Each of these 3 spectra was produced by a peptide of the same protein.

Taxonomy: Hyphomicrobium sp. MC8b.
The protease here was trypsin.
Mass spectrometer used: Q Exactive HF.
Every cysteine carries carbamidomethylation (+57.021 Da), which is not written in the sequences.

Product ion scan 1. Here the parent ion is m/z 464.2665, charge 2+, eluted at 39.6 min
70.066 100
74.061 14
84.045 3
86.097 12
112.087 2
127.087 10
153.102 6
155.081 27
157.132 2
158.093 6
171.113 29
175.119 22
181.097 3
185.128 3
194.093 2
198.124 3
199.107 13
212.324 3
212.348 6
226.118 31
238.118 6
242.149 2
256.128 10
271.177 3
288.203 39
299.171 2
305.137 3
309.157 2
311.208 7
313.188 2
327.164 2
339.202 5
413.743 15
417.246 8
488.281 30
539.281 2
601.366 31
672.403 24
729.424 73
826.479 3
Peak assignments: 70.066 = imm. P, 729.424 = y7, 288.203 = y2, 601.366 = y5, 226.118 = int PGA, 488.281 = y4, 171.113 = a2, 155.081 = int PG, 672.403 = y6, 175.119 = y1, 413.743 = y8++, 74.061 = a1, 199.107 = b2, 86.097 = imm. L/I, 256.128 = b3, 127.087 = int PG-CO, 417.246 = y3, 238.118 = b3-H2O, 158.093 = y1-NH3, 339.202 = int PGAL, 181.097 = b2-H2O, 84.045 = imm. E-H2O, 826.479 = y8, 271.177 = y2-NH3, 185.128 = int AL, 313.188 = int GALA, 539.281 = int PGALAE, 299.171 = a4, 157.132 = int AL-CO, 242.149 = int GAL, 327.164 = b4, 309.157 = b4-H2O, 112.087 = imm. R-NH3
Candidate peptides:
1. TPGALAELR, probability 0.99

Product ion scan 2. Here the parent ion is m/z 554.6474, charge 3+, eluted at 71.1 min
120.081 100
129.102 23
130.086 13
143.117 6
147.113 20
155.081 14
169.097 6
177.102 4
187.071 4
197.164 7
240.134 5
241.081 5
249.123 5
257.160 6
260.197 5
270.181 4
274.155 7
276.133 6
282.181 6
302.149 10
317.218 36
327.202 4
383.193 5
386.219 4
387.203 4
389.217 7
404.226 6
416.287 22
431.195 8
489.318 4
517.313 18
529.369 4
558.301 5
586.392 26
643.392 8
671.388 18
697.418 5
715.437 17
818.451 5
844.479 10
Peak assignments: 120.081 = b2-H2O++, 317.218 = y3, 586.392 = y6, 129.102 = y1-H2O, 416.287 = y4, 147.113 = y1, 517.313 = b4, 671.388 = b6, 715.437 = y7, 155.081 = int PG, 130.086 = y1-NH3, 302.149 = int PGF, 844.479 = y8, 431.195 = int PGFE, 643.392 = a6, 389.217 = int QFI, 276.133 = int QF, 257.160 = b2, 404.226 = b3, 818.451 = b7, 240.134 = b2-NH3, 697.418 = y7-H2O, 260.197 = y2, 327.202 = int GLVG, 386.219 = b3-H2O, 187.071 = int EG, 387.203 = b3-NH3, 489.318 = a4, 270.181 = int GLV, 529.369 = y5
Candidate peptides:
1. KQFIPGFEEGLVGLK, probability 0.99

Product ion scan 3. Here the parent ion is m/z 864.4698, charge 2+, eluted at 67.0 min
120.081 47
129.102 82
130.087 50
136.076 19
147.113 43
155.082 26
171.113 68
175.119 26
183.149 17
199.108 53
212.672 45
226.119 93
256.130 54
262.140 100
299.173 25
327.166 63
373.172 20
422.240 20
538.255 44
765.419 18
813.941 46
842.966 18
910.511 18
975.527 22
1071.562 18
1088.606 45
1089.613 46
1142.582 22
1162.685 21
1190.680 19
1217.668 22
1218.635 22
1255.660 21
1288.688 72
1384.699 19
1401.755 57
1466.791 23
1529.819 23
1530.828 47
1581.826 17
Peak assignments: 262.140 = y2, 226.119 = int PGA, 129.102 = y1-H2O, 1288.688 = y11, 171.113 = a2, 327.166 = b4, 1401.755 = y12, 256.130 = b3, 199.108 = b2, 130.087 = y1-NH3, 120.081 = imm. F, 813.941 = y15++, 1089.613 = y9 isotope, 1088.606 = y9, 538.255 = y4, 147.113 = y1, 155.082 = int PG, 299.173 = a4, 1466.791 = b14, 1529.819 = y14, 975.527 = y8, 1217.668 = y10, 422.240 = b5-H2O, 373.172 = y3-H2O, 1190.680 = b12, 765.419 = y14++, 1581.826 = b15
Candidate peptides:
1. TPGALAELRAPIFEDK, probability 0.99

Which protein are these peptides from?
Trigger factor (tig, A0A1I7NGF0, Hyphomicrobium facile).

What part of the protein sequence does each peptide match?
KQFIPGFEEGLVGLK (202-216), TPGALAELR (406-414), TPGALAELRAPIFEDK (406-421).

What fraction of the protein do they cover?
Sequence coverage is 7% (31 of 452 residues).